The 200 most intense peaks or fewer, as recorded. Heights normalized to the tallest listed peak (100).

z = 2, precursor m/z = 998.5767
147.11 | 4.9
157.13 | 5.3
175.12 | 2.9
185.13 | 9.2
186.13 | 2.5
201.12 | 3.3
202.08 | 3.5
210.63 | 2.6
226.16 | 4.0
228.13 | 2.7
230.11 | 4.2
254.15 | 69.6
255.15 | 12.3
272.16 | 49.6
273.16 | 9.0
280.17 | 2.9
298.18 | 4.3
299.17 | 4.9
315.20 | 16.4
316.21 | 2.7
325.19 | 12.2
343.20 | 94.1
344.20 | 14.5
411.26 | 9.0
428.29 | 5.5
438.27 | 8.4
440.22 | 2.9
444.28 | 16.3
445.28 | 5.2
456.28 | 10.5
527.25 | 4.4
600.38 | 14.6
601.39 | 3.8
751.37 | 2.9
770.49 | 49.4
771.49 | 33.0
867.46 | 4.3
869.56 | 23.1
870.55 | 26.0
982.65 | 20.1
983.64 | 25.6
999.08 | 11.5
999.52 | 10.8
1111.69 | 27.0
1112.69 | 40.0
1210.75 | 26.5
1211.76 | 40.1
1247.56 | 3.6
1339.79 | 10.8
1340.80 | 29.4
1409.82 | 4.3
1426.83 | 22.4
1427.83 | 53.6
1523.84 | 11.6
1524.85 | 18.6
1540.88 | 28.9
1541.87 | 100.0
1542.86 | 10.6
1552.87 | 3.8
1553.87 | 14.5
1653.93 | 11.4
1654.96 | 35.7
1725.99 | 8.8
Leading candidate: GTLAINSEVEIVGLRPTVK (0.99)
Source protein: Elongation factor Tu (tuf, A0ACD4B3X4)
Neutral mass: 1995.139 Da
Explained peaks: 147.11 [y1], 157.13 [internal LA-CO], 185.13 [internal LA], 186.13 [internal LA isotope], 201.12 [internal TV], 202.08 [internal NS], 228.13 [internal IN], 254.15 [b3-H2O], 255.15 [b3-H2O isotope], 272.16 [b3], 273.16 [b3 isotope], 280.17 [internal PTV-H2O], 298.18 [internal PTV], 299.17 [internal AIN], 315.20 [a4], 316.21 [a4 isotope], 325.19 [b4-H2O], 343.20 [b4], 344.20 [b4 isotope], 428.29 [a5], 438.27 [b5-H2O], 444.28 [y4], 445.28 [y4 isotope], 456.28 [b5], 600.38 [y5], 601.39 [y5 isotope], 770.49 [y7], 771.49 [y7 isotope], 867.46 [b9-H2O], 869.56 [y8], 982.65 [y9], 1111.69 [y10], 1210.75 [y11], 1339.79 [y12], 1409.82 [y13-NH3], 1426.83 [y13], 1523.84 [y14-NH3], 1524.85 [y14-NH3 isotope], 1540.88 [y14], 1552.87 [b15], 1653.93 [y15]

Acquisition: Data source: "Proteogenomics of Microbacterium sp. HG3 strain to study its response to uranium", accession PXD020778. Sample from Microbacterium sp. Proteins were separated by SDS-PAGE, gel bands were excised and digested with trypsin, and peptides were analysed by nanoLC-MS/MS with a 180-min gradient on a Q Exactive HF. Recorded for this sample: strain: HG3. Protease: trypsin. Analysis was carried out on Q Exactive HF.